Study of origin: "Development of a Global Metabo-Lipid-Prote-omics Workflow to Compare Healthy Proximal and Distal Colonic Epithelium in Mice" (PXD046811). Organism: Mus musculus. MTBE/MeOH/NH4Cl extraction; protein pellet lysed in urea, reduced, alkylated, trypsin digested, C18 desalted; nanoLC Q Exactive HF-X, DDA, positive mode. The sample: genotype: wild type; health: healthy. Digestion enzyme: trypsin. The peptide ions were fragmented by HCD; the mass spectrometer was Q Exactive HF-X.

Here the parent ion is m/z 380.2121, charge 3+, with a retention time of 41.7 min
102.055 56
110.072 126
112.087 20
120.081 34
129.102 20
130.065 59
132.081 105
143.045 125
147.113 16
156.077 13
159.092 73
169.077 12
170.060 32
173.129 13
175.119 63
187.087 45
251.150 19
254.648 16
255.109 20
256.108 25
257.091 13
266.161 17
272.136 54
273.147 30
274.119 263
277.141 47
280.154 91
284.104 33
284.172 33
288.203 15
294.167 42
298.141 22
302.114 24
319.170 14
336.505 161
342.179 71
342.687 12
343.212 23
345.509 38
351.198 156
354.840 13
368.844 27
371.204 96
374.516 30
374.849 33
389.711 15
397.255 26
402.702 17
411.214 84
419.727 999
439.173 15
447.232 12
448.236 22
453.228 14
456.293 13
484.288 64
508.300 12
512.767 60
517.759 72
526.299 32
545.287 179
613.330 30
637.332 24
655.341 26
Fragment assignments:
147.113 y1+ +K
284.172 y2+ +H
397.255 y3+ +L
526.299 y4+ +E
655.341 y5+ +E
272.136 b2+ +DR
371.204 b3+ +V
484.288 b4+ +L
613.330 b5+ +E
129.102 y1-H2O+
266.161 y2-H2O+
254.648 y4-H2O++
637.332 y5-H2O+
319.170 y5-H2O++
255.109 b2-NH3+
343.212 a3+
456.293 a4+
251.150 LH internal
102.055 immonium E
110.072 immonium H
112.087 immonium R-NH3
Call: DRVLEELHK
Confidence in the match: 0.99
PTMs: none
Matched intensity: 19%
Backbone bonds with an ion: 7 of 8
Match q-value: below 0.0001
From protein: Tropomyosin 1, alpha (Tpm1, F8WID5)
Species: Mus musculus